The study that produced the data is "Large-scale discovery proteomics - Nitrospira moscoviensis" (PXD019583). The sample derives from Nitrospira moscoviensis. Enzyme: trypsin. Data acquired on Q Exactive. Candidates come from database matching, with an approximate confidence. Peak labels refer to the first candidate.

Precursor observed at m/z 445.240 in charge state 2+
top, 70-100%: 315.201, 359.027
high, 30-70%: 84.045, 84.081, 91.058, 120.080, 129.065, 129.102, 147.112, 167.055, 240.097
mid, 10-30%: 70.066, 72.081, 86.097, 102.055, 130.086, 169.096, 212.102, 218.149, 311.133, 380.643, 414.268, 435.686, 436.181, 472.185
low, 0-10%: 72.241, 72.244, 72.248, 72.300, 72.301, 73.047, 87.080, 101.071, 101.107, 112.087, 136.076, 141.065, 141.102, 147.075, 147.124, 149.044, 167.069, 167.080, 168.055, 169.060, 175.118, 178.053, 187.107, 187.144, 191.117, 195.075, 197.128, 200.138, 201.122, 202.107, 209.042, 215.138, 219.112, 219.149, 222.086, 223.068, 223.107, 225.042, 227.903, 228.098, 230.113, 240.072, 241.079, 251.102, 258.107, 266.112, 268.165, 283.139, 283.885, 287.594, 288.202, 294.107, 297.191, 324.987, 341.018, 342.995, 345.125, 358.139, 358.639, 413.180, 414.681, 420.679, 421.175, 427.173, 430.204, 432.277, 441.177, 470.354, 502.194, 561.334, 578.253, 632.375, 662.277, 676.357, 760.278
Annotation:
  147.112 y1
  218.149 y2
  315.201 y3
  414.268 y4
  561.334 y5
  632.375 y6
  258.107 b2
  129.102 y1-18
  130.086 y1-17
  200.138 y2-18
  201.122 y2-17
  297.191 y3-18
  240.097 b2-18
  241.079 b2-17
  311.133 b3-18
  102.055 a1
  230.113 a2
  268.165 int. VPA
  70.066 imm P
  72.081 imm V
  84.045 imm E-18
  84.081 imm K-17
  101.071 imm Q
  101.107 imm K
  120.080 imm F
Call: EQAFVPAK
Est. probability: 0.99
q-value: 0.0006
Protein: Uncharacterized protein (NITMOv2_4834, A0A0K2GKQ2)
Residues: 432-439